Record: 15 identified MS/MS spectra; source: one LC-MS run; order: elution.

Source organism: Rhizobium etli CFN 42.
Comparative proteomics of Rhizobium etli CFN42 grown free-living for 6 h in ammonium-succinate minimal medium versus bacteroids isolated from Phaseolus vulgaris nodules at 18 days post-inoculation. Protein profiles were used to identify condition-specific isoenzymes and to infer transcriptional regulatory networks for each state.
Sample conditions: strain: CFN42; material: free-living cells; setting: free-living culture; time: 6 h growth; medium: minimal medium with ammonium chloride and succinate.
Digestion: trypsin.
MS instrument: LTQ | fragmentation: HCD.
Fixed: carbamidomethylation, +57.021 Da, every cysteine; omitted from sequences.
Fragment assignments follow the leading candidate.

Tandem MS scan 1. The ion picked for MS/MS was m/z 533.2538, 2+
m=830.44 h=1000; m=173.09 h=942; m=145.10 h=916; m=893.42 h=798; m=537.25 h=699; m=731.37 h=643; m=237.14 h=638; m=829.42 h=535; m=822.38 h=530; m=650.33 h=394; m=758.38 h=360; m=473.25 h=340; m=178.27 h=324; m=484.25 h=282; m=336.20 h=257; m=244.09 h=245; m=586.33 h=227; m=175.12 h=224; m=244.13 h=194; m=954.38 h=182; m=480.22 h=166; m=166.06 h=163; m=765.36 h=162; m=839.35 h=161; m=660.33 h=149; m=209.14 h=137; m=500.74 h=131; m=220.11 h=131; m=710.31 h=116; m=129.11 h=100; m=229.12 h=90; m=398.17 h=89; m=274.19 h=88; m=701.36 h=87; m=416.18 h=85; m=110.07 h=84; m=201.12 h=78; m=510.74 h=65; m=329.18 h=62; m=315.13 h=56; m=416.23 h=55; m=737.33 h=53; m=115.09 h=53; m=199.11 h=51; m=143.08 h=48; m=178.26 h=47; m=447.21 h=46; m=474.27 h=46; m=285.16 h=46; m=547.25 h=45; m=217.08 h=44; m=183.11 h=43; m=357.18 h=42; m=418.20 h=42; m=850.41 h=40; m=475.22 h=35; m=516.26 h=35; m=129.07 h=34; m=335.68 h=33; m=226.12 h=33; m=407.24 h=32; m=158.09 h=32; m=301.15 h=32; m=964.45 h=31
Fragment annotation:
175.12 y1 +R
480.22 y4 +GTM(+15.99)
537.25 y5 +G
650.33 y6 +L
765.36 y7 +D
822.38 y8 +G
893.42 y9 +A
447.21 y9^2+
964.45 y10 +A
173.09 b2 +TA
244.13 b3 +A
301.15 b4 +G
416.18 b5 +D
158.09 y1-NH3
416.23 y4-CH4SO
473.25 y5-CH4SO
586.33 y6-CH4SO
701.36 y7-CH4SO
758.38 y8-CH4SO
829.42 y9-CH4SO
226.12 b3-H2O
398.17 b5-H2O
145.10 a2
115.09 int AA-CO
129.07 int AG
143.08 int AA
244.09 int AGD
315.13 int AAGD
329.18 int LGGT
357.18 int AGDL
Proposed peptide: TAAGDLGGTM(+15.99)R
Est. probability: 0.99
Also possible: nothing close
Elemental formula: C41H72N14O17S | Mass error: +0.9 ppm | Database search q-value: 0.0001 | Observed mass: 1064.493 Da
Probably co-isolated: LDEYEREN, charge 2, m/z 534.24; its peaks: b2 229.12, y3 418.20, y4 547.25, y5 710.31, y6 839.35, y7 954.38

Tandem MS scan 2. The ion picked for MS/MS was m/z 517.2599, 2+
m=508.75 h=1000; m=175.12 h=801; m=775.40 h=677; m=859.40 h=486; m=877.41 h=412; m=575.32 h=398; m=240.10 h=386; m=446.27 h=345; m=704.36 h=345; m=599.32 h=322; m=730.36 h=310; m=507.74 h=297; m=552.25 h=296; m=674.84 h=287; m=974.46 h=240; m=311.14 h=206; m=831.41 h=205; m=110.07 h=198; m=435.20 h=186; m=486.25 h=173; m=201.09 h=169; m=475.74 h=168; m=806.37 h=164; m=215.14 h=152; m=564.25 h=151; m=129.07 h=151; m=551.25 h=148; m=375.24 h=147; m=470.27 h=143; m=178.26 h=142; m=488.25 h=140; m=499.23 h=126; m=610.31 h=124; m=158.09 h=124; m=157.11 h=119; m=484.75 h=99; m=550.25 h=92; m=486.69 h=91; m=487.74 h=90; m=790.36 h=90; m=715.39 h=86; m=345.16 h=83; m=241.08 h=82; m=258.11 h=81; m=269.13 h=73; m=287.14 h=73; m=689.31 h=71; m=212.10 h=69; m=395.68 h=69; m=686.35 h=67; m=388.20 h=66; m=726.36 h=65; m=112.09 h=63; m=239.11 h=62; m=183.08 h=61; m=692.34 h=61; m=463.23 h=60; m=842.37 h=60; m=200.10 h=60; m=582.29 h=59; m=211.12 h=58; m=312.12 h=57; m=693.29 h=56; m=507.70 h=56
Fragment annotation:
175.12 y1 +R
435.20 y3 +ME
564.25 y4 +E
693.29 y5 +E
806.37 y6 +L
877.41 y7 +A
470.27 b4
599.32 b5 +E
730.36 b6 +M
859.40 b7 +E
157.11 y1-H2O
158.09 y1-NH3
287.14 y2-NH3
211.12 b2-NH3
582.29 b5-NH3
842.37 b7-NH3
831.41 a7
508.75 prec-NH3^2+
112.09 immonium R-NH3
Proposed peptide: RALEEMER
Est. probability: 0.99
Also possible: nothing close
Elemental formula: C41H72N14O15S | Mass error: +2.9 ppm | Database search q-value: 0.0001 | Observed mass: 1032.505 Da

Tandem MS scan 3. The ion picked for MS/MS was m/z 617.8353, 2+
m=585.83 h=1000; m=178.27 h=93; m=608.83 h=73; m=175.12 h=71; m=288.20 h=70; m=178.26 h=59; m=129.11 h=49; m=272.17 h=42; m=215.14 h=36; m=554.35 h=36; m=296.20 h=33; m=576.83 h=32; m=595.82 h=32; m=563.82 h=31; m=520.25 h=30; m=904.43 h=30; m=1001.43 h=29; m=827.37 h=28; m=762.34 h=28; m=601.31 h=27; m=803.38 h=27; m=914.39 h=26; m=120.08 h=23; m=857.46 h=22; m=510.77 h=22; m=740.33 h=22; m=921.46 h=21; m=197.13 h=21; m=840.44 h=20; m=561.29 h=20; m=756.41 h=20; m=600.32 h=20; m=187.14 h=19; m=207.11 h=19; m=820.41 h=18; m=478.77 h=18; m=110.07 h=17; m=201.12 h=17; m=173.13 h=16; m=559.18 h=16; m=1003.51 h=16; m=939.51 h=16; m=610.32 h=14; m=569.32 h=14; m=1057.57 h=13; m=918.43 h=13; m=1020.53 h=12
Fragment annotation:
175.12 y1 +R
272.17 y2 +P
820.41 y7
921.46 y8 +T
1020.53 y9 +V
510.77 y9^2+
561.29 y10^2+ +T
215.14 b2 +LT
756.41 y7-CH4SO
803.38 y7-NH3
857.46 y8-CH4SO
904.43 y8-NH3
478.77 y9-CH4SO^2+
1057.57 y10-CH4SO
197.13 b2-H2O
296.20 b3-H2O
187.14 a2
585.83 prec-CH4SO^2+
608.83 prec-H2O^2+
Proposed peptide: LTVTGSTM(+15.99)RPR
Est. probability: 0.99
Also possible: nothing close
Elemental formula: C50H91N17O17S | Mass error: +4.9 ppm | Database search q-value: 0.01 | Observed mass: 1233.656 Da

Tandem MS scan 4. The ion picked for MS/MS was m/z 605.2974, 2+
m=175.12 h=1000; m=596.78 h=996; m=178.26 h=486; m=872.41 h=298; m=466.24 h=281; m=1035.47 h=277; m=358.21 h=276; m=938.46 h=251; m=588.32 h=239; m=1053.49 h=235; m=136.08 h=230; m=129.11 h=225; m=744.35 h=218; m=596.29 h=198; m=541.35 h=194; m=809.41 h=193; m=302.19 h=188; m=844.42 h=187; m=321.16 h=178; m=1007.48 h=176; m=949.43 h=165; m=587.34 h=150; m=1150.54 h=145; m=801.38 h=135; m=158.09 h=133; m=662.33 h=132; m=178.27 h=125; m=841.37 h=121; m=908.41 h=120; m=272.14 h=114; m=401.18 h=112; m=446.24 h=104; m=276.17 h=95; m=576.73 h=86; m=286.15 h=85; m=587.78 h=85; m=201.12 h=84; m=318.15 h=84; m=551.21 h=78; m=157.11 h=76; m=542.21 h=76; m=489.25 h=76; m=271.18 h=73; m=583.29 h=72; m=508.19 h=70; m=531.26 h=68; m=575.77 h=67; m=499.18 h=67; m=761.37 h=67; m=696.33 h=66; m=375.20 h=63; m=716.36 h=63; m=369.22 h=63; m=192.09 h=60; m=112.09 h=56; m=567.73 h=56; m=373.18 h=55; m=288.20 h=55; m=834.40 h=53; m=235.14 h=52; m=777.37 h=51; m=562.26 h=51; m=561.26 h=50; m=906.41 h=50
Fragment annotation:
175.12 y1 +R
466.24 y4 +GAY
696.33 y6 +TE
809.41 y7 +L
938.46 y8 +E
1053.49 y9 +D
272.14 b2 +RD
401.18 b3 +E
744.35 b6 +LTE
801.38 b7 +G
872.41 b8 +A
1035.47 b9 +Y
157.11 y1-H2O
158.09 y1-NH3
321.16 y2-NH3
373.18 a3
716.36 a6
844.42 a8
1007.48 a9
596.29 prec-H2O^2+
596.78 prec-NH3^2+
112.09 immonium R-NH3
136.08 immonium Y
Proposed peptide: RDELTEGAYR
Est. probability: 0.99
Also possible: nothing close
Elemental formula: C50H80N16O19 | Mass error: +1.4 ppm | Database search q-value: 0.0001 | Observed mass: 1208.580 Da

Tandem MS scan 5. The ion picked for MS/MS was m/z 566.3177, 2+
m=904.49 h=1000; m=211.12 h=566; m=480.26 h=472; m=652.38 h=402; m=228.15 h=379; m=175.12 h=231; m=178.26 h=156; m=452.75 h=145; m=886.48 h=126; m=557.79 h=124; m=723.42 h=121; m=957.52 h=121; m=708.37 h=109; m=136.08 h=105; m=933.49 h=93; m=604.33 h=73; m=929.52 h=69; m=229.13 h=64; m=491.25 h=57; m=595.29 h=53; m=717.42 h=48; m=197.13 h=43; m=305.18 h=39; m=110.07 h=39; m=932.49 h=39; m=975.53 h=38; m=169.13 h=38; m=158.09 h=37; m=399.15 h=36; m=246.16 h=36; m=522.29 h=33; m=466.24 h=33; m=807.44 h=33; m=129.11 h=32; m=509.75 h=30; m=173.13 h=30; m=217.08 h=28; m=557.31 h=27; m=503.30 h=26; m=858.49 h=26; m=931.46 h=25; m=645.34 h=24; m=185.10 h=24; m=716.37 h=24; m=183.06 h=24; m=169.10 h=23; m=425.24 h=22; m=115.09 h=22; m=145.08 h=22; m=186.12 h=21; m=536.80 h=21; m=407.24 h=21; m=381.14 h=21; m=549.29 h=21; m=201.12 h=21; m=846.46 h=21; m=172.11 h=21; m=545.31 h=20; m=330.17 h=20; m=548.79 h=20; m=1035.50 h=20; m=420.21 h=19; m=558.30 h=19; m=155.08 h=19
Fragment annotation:
175.12 y1 +R
246.16 y2 +A
480.26 y4 +AY
595.29 y5 +D
708.37 y6 +I
807.44 y7 +V
904.49 y8 +P
452.75 y8^2+
228.15 b2 +AR
652.38 b6
723.42 b7 +A
886.48 b8 +Y
957.52 b9 +A
158.09 y1-NH3
229.13 y2-NH3
522.29 y9-NH3^2+
211.12 b2-NH3
407.24 b4-NH3
858.49 a8
929.52 a9
557.31 prec-H2O^2+
169.13 int PV-CO
197.13 int PV
425.24 int PVID
136.08 immonium Y
Proposed peptide: ARPVIDAYAR
Est. probability: 0.99
Also possible: nothing close
Elemental formula: C50H82N16O14 | Mass error: +1.1 ppm | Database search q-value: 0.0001 | Observed mass: 1130.621 Da

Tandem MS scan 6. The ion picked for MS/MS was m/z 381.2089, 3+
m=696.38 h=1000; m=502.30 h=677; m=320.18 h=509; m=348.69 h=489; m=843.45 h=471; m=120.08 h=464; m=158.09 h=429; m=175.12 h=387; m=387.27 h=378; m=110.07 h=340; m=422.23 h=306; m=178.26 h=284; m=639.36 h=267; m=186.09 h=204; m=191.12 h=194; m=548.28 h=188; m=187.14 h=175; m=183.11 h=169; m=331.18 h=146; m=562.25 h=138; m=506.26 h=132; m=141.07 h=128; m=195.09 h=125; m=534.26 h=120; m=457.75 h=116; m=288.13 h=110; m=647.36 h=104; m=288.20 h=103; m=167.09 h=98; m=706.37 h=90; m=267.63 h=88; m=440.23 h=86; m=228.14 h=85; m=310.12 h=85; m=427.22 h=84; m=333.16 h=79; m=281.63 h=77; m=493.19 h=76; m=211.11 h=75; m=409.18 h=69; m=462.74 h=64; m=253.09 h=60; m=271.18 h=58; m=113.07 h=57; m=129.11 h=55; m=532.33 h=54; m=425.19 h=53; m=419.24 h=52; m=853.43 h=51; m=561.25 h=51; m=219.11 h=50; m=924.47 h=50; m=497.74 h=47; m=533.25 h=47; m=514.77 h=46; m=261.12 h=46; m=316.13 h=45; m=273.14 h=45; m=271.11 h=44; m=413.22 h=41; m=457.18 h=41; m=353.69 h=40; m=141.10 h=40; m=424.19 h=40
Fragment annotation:
175.12 y1 +R
288.20 y2 +L
387.27 y3 +V
502.30 y4 +D
639.36 y5 +H
320.18 y5^2+
696.38 y6 +G
348.69 y6^2+
843.45 y7 +F
422.23 y7^2+
457.75 y8^2+ +A
514.77 y9^2+ +N
228.14 b2 +IN
158.09 y1-NH3
413.22 y7-H2O^2+
506.26 y9-NH3^2+
211.11 b2-NH3
271.18 a3
167.09 int GH-CO
186.09 int NA
191.12 int AF-CO
195.09 int GH
219.11 int AF
253.09 int HD
310.12 int GHD
333.16 int NAF
409.18 int GHDV
457.18 int FGHD
110.07 immonium H
120.08 immonium F
Proposed peptide: INAFGHDVLR
Est. probability: 0.99
Also possible: nothing close
Elemental formula: C51H80N16O14 | Mass error: +0.8 ppm | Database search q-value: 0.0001 | Observed mass: 1140.605 Da

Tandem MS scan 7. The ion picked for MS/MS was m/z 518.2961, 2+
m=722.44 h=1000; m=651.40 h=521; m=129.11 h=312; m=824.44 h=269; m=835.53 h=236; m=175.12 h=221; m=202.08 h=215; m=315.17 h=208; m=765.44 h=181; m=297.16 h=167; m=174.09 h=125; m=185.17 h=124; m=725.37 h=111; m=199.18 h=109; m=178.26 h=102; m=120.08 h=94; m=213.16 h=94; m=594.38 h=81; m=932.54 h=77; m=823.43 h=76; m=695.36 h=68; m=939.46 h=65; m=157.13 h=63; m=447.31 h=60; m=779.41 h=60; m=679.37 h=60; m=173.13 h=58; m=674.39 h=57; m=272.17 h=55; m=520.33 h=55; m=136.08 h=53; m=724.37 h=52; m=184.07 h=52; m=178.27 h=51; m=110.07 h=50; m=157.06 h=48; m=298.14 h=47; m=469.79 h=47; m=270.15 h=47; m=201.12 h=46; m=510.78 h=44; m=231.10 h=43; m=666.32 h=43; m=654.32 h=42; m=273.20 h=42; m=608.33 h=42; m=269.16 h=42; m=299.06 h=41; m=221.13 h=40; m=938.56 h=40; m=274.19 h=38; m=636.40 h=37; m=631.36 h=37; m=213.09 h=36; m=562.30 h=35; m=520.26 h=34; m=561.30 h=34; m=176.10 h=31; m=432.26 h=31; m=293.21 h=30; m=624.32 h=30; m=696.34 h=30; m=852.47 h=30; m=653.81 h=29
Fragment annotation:
175.12 y1 +R
432.26 y4 +GLS
561.30 y5 +E
724.37 y6 +Y
823.43 y7 +V
213.16 b2 +LV
185.17 a2
136.08 immonium Y
Proposed peptide: LVVYEGLSR
Est. probability: 0.90
Also possible: nothing close
Elemental formula: C47H78N12O14 | Mass error: +1.5 ppm | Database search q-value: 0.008 | Observed mass: 1034.578 Da

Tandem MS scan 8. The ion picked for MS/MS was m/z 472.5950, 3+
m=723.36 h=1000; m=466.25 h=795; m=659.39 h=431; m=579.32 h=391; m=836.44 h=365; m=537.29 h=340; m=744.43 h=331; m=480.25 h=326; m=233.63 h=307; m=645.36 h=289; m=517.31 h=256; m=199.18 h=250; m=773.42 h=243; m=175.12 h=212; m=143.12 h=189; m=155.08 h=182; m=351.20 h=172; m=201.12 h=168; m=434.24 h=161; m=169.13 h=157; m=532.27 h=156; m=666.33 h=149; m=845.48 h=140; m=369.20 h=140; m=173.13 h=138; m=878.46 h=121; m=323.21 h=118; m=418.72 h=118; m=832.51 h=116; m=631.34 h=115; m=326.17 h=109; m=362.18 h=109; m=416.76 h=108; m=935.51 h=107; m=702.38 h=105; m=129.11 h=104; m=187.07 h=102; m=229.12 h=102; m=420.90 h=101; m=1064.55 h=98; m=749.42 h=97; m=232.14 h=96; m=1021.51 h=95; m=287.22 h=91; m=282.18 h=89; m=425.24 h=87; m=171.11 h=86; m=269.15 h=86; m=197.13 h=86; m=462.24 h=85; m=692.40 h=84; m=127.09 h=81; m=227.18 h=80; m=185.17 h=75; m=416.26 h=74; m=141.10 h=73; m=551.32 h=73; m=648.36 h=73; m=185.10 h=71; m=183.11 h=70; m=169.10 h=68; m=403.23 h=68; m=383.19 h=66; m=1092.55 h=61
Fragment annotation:
175.12 y1 +R
416.26 y3 +QI
517.31 y4 +T
648.36 y5 +M
1021.51 y10
1092.55 y11 +A
227.18 b2 +LI
199.18 a2
Proposed peptide: LIPAGTGGTMTQIR
Est. probability: 0.90
Also possible: nothing close
Elemental formula: C60H106N18O19S | Mass error: +2.1 ppm | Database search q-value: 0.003 | Observed mass: 1414.763 Da

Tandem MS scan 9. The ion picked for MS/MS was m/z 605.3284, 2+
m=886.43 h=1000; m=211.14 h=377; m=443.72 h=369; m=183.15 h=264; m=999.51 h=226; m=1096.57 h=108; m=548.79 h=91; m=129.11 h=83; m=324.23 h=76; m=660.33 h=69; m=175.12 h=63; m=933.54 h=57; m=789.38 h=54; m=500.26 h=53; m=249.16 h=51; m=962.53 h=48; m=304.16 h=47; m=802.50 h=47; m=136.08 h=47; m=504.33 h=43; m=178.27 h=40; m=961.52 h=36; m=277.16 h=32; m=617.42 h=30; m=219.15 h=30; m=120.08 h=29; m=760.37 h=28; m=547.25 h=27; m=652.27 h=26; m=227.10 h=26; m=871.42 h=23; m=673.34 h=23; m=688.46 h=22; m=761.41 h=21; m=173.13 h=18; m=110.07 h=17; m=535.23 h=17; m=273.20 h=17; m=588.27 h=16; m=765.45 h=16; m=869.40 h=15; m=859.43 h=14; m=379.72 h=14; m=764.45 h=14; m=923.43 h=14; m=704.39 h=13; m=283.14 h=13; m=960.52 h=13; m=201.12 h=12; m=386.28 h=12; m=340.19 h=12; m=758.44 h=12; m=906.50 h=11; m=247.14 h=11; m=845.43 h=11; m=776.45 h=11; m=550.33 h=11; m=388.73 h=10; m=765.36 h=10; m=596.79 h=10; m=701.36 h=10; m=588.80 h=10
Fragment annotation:
175.12 y1 +R
304.16 y2 +E
547.25 y4 +NE
660.33 y5 +L
789.38 y6 +E
886.43 y7 +P
443.72 y7^2+
999.51 y8 +L
500.26 y8^2+
1096.57 y9 +P
548.79 y9^2+
211.14 b2 +IP
324.23 b3 +L
550.33 b5 +PE
906.50 b8 +LNE
869.40 y7-NH3
183.15 a2
227.10 int PE
340.19 int LPE
Proposed peptide: IPLPELNEER
Est. probability: 0.99
Also possible: nothing close
Elemental formula: C53H88N14O18 | Mass error: +1.8 ppm | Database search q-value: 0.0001 | Observed mass: 1208.642 Da

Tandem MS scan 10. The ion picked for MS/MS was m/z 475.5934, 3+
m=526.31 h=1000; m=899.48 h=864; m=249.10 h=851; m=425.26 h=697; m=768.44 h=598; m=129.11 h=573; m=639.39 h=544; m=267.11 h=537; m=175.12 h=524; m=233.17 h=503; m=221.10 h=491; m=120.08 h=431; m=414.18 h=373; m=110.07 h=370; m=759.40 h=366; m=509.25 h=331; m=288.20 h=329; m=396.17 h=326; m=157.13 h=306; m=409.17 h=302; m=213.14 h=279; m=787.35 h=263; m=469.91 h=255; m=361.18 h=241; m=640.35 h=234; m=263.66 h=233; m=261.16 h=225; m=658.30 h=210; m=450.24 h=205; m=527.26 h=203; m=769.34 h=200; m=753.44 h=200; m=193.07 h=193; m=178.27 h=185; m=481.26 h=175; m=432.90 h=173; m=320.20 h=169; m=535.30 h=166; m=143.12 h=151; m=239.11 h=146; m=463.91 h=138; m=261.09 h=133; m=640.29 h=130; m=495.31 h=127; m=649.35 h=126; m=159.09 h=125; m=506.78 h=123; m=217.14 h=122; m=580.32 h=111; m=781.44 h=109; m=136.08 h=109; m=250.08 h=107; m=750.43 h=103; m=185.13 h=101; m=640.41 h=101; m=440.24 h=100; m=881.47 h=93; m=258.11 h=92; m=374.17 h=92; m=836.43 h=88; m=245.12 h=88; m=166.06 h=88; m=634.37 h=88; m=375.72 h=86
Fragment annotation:
175.12 y1 +R
440.24 y4 +HAG
640.35 y6 +SI
753.44 y7 +L
185.13 b2 +AI
157.13 a2
110.07 immonium H
159.09 immonium W
Proposed peptide: AIVDSWLSIHAGR
Est. probability: 0.90
Also possible: nothing close
Elemental formula: C64H101N19O18 | Mass error: +0.8 ppm | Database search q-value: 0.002 | Observed mass: 1423.758 Da

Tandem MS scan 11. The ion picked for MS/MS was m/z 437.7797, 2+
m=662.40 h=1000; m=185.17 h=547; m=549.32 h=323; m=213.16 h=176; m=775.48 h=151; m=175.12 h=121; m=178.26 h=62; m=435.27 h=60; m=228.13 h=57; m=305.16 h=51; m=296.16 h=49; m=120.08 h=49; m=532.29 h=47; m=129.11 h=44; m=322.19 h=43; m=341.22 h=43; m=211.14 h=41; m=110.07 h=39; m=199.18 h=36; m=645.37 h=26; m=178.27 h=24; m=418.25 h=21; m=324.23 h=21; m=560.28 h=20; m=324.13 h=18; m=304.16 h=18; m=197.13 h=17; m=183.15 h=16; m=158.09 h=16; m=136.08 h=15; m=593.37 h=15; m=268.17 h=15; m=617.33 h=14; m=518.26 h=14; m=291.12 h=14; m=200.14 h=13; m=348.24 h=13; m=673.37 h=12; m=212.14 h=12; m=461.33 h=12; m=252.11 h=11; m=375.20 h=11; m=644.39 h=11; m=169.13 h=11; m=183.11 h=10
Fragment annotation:
175.12 y1 +R
322.19 y2 +F
435.27 y3 +L
549.32 y4 +N
662.40 y5 +I
775.48 y6 +I
213.16 b2 +VI
158.09 y1-NH3
305.16 y2-NH3
418.25 y3-NH3
532.29 y4-NH3
645.37 y5-NH3
185.17 a2
200.14 int IN-CO
228.13 int IN
341.22 int IIN
375.20 int NLF
120.08 immonium F
Proposed peptide: VIINLFR
Est. probability: 0.99
Also possible: nothing close
Elemental formula: C42H71N11O9 | Mass error: +1.4 ppm | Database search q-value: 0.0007 | Observed mass: 873.545 Da

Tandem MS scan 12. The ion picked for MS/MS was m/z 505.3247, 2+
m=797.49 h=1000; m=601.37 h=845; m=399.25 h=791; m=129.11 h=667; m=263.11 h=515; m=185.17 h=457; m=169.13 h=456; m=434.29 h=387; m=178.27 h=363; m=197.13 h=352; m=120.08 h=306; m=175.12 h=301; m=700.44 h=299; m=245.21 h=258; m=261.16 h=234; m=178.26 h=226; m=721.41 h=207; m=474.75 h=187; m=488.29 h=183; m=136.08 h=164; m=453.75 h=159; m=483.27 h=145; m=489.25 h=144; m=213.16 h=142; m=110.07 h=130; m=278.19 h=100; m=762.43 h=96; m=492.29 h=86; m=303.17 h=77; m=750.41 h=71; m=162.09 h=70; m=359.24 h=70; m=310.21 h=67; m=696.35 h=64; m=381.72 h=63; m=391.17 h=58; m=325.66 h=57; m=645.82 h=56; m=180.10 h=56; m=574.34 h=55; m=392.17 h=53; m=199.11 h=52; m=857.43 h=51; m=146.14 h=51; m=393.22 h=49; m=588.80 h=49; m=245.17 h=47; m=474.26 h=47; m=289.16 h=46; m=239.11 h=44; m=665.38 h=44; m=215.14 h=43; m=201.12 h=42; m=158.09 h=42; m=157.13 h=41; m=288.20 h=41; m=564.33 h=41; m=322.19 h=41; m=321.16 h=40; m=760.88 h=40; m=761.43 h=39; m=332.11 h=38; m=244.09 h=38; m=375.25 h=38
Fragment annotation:
175.12 y1 +R
288.20 y2 +L
359.24 y3 +A
488.29 y4 +E
601.37 y5 +I
700.44 y6 +V
797.49 y7 +P
399.25 y7^2+
213.16 b2 +VL
310.21 b3 +P
158.09 y1-NH3
185.17 a2
Proposed peptide: VLPVIEALR
Est. probability: 0.99
Also possible: nothing close
Elemental formula: C47H84N12O12 | Mass error: +1.7 ppm | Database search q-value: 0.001 | Observed mass: 1008.635 Da

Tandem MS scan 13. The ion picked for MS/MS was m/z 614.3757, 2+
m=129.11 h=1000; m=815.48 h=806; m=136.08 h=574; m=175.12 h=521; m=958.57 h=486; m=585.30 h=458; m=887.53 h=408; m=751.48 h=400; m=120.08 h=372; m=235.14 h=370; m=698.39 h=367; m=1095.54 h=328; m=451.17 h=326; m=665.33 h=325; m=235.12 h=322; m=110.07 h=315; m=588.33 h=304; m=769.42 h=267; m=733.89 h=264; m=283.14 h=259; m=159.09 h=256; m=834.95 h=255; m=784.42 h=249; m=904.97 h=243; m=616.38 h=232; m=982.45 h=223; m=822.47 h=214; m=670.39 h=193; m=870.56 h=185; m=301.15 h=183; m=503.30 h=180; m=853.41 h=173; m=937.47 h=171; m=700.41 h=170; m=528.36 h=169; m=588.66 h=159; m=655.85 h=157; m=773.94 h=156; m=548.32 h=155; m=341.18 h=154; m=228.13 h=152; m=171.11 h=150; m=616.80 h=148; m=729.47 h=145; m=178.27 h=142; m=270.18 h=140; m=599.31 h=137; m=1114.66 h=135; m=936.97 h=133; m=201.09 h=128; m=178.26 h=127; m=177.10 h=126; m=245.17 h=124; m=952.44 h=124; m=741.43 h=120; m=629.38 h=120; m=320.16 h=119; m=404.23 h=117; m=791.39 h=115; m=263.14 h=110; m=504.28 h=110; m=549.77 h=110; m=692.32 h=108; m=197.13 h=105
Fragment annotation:
175.12 y1 +R
404.23 y4 +SAA
503.30 y5 +V
616.38 y6 +L
729.47 y7 +L
887.53 y9 +AS
958.57 y10 +A
1114.66 y12 +GV
171.11 b2 +IG
270.18 b3 +V
Proposed peptide: IGVAASLLVSAAR
Est. probability: 0.99
Also possible: nothing close
Elemental formula: C54H98N16O16 | Mass error: +1.8 ppm | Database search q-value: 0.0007 | Observed mass: 1226.737 Da

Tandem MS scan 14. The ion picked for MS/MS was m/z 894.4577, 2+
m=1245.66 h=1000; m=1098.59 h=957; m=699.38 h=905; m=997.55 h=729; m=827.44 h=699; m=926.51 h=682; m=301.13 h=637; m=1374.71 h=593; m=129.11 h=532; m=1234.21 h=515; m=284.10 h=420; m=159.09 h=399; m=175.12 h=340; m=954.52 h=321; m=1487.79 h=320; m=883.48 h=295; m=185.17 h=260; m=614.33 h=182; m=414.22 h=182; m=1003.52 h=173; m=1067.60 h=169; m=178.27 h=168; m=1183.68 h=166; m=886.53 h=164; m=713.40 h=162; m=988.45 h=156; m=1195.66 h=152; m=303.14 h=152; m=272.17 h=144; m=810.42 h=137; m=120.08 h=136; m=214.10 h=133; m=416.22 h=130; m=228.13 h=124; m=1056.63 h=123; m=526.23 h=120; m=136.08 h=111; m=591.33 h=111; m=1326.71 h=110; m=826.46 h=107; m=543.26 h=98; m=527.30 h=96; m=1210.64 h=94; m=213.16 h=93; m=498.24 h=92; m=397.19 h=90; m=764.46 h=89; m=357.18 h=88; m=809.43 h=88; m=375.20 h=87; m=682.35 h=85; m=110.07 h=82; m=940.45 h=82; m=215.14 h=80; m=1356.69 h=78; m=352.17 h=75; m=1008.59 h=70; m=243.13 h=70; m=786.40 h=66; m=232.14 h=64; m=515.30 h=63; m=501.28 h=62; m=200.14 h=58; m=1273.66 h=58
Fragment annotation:
175.12 y1 +R
375.20 y3 +AE
699.38 y6 +PNL
827.44 y7 +Q
926.51 y8 +V
997.55 y9 +A
1098.59 y10 +T
1245.66 y11 +F
1374.71 y12 +E
1487.79 y13 +L
301.13 b2 +WN
414.22 b3 +L
543.26 b4 +E
682.35 y6-NH3
809.43 y7-H2O
810.42 y7-NH3
614.33 y11-H2O^2+
1356.69 y12-H2O
284.10 b2-NH3
397.19 b3-NH3
526.23 b4-NH3
200.14 int NL-CO
215.14 int LE-CO
228.13 int NL
243.13 int LE
357.18 int NLE
120.08 immonium F
159.09 immonium W
Proposed peptide: WNLEFTAVQPNLAER
Est. probability: 0.99
Also possible: nothing close
Elemental formula: C81H122N22O24 | Mass error: +0.3 ppm | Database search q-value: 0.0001 | Observed mass: 1786.901 Da

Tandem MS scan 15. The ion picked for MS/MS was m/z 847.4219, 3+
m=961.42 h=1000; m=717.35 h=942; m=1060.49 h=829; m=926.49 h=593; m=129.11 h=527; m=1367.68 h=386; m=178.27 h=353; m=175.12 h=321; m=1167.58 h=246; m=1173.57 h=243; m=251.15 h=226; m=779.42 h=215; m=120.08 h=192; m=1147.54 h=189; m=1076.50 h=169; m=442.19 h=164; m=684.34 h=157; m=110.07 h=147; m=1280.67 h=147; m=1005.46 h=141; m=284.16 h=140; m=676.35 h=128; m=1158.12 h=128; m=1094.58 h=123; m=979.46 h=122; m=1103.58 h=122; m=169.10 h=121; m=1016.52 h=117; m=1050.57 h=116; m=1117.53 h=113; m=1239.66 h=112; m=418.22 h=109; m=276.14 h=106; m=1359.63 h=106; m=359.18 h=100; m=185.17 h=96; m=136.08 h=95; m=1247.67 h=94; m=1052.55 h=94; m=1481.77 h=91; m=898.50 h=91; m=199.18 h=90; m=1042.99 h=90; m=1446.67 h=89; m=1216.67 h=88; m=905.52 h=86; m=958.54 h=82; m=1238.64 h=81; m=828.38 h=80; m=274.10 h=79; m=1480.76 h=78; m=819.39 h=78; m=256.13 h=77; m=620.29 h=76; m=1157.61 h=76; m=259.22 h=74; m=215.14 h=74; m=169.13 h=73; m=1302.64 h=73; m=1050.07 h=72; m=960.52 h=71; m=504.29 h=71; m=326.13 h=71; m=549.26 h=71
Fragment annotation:
175.12 y1 +R
418.22 y3 +GW
549.26 y4 +M
620.29 y5 +A
717.35 y6 +P
359.18 y6^2+
961.42 y8 +DE
1060.49 y9 +V
1173.57 y10 +I
1359.63 y12 +GE
1446.67 y13 +S
251.15 b2 +LH
504.29 b5 +PGV
779.42 b7 +FQ
926.49 b8 +F
1094.58 b10 +PA
1238.64 b12 +SG
1367.68 b13 +E
684.34 b13^2+
1480.76 b14 +I
828.38 y7-H2O
898.50 a8
169.10 int PA
256.13 int PAS
274.10 int SGE
276.14 int FQ
442.19 int PASGE
676.35 int PGVFQF
110.07 immonium H
120.08 immonium F
1481.77 b14 13C
Proposed peptide: LHPGVFQFPASGEIVDEPAMGWR
Est. probability: 0.99
Also possible: nothing close
Elemental formula: C117H170N30O32S | Mass error: +4.7 ppm | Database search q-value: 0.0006 | Observed mass: 2539.244 Da